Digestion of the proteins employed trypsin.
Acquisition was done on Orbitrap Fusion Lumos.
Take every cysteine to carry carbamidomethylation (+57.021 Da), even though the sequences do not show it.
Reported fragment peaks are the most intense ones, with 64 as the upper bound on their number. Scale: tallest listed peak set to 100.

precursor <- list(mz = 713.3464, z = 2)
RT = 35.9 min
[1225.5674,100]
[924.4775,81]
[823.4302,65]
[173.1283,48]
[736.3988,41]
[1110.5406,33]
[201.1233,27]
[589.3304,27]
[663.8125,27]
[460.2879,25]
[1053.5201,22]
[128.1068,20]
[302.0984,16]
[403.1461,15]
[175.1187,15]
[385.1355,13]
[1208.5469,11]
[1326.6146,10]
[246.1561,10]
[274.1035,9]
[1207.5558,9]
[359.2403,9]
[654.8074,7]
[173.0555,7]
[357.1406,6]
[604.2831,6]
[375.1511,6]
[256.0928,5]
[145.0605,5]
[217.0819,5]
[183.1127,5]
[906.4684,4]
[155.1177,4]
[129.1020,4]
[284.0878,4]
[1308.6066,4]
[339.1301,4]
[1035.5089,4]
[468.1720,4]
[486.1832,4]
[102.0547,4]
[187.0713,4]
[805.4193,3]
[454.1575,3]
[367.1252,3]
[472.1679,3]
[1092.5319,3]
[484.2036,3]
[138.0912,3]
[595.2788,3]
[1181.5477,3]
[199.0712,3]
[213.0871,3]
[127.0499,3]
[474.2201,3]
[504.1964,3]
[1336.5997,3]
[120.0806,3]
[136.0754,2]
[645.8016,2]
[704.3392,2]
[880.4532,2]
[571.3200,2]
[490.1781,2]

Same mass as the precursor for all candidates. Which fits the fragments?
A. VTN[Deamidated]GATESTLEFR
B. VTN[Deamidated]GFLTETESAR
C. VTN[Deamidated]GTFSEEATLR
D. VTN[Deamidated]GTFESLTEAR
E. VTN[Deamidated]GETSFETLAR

E - VTN[Deamidated]GETSFETLAR.

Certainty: secure, 99%
Fragment matches:
102.0547  imm(E)
120.0806  imm(F)
145.0605  int. N[Deamidated]G-CO
173.0555  int. N[Deamidated]G
173.1283  a(2)
175.1187  y(1)
183.1127  b(2)-H2O
187.0713  int. GE
199.0712  int. TN[Deamidated]-H2O
201.1233  b(2)
217.0819  int. TN[Deamidated]
246.1561  y(2)
256.0928  int. TN[Deamidated]G-H2O
274.1035  int. TN[Deamidated]G
284.0878  int. N[Deamidated]GE-H2O
302.0984  int. N[Deamidated]GE
359.2403  y(3)
375.1511  int. GETS
403.1461  int. TN[Deamidated]GE
460.2879  y(4)
484.2036  b(5)-H2O
571.3200  y(5)-H2O
589.3304  y(5)
604.2831  y(11)-H2O²⁺
654.8074  y(12)-H2O²⁺
663.8125  y(12)²⁺
704.3392  precursor-H2O²⁺
736.3988  y(6)
805.4193  y(7)-H2O
823.4302  y(7)
906.4684  y(8)-H2O
924.4775  y(8)
1035.5089  y(9)-H2O
1053.5201  y(9)
1092.5319  y(10)-H2O
1110.5406  y(10)
1207.5558  y(11)-H2O
1208.5469  y(11)-NH3
1225.5674  y(11)
1308.6066  y(12)-H2O
1326.6146  y(12)